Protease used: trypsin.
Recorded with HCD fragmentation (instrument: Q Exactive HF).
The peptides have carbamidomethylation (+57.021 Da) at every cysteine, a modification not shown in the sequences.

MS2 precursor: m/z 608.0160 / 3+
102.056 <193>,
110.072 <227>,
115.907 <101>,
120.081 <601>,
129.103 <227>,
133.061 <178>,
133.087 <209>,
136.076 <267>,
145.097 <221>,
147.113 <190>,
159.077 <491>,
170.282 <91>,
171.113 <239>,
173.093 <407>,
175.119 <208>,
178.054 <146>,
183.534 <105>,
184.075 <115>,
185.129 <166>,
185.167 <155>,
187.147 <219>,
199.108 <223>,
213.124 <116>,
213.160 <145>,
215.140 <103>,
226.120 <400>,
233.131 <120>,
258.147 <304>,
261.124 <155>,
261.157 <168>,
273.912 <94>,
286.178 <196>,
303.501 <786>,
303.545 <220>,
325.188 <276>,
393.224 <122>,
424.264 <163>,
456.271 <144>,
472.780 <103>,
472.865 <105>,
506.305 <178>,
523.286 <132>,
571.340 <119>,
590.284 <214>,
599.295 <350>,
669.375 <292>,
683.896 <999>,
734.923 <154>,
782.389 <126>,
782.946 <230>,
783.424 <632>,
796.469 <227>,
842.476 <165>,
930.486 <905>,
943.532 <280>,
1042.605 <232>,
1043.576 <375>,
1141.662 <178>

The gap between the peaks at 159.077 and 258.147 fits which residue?
gap=99.070; residue=valine (V); residue mass=99.068

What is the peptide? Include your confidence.
TGVPTPQVVFTILHAGGK
Assignment confidence: very high, 99%

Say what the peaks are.
y1: 147.113
y3: 261.157
y8: 796.469
y9: 943.532
y10: 1042.605
y11++: 571.340
y13++: 683.896
y15++: 782.946
b2: 159.077
b3: 258.147
y1-H2O: 129.103
int(PQV): 325.188
int(PTPQV): 523.286
H immonium: 110.072
F immonium: 120.081

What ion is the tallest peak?
m/z 683.896 represents y13++, namely the last 13 residues (PQVVFTILHAGGK), charge 2+.